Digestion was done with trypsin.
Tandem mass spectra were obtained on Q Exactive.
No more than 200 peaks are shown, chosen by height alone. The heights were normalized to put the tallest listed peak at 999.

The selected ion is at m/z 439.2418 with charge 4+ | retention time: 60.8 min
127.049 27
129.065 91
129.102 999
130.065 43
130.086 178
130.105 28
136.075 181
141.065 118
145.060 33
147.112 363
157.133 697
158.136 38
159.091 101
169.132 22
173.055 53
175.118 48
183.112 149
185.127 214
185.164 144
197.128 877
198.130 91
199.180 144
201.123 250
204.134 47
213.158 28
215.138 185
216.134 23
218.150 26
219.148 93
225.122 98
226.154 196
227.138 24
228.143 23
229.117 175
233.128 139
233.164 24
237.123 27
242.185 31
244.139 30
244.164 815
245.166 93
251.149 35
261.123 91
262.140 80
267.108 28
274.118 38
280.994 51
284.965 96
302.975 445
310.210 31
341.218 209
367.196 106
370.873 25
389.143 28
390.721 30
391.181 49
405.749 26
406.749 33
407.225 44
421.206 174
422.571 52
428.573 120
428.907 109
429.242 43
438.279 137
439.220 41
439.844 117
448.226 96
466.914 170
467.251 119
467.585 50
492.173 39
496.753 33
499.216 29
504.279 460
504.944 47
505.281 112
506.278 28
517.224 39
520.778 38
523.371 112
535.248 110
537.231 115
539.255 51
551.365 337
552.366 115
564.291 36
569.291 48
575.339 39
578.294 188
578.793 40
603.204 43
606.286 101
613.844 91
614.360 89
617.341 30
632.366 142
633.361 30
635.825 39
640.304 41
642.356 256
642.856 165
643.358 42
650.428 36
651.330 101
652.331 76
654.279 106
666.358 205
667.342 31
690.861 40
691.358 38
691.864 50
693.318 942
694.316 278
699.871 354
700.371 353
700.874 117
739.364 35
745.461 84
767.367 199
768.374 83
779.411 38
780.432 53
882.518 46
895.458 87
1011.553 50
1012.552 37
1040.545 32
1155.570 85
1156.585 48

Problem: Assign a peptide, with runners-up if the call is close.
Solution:
1. ELIDGSKEHLKPYPK - very strong, 99%

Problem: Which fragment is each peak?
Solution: 129.102 y1-H2O; 130.086 y1-NH3; 130.105 y1-H2O M+1; 136.075 Imm-Y; 147.112 y1; 215.138 a2; 225.122 b2-H2O; 226.154 y2-H2O; 227.138 y2-NH3; 244.164 y2; 245.166 y2 M+1; 407.225 y3; 428.573 y11^3+; 428.907 y11^3+ M+1; 429.242 y11^3+ M+2; 466.914 y12^3+; 467.251 y12^3+ M+1; 467.585 y12^3+ M+2; 504.279 y4; 505.281 y4 M+1; 506.278 y8^2+; 613.844 y10^2+; 632.366 y5; 633.361 y11-H2O^2+; 642.356 y11^2+; 642.856 y11^2+ M+1; 643.358 y11^2+ M+2; 690.861 y12-H2O^2+; 691.358 y12-H2O^2+ M+1; 691.864 y12-H2O^2+ M+2; 699.871 y12^2+; 700.371 y12^2+ M+1; 700.874 y12^2+ M+2; 745.461 y6; 882.518 y7; 1011.553 y8; 1012.552 y8 M+1

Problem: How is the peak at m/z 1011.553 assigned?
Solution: Ion y8 is the peak at m/z 1011.553: the last 8 residues (EHLKPYPK), charge 1+.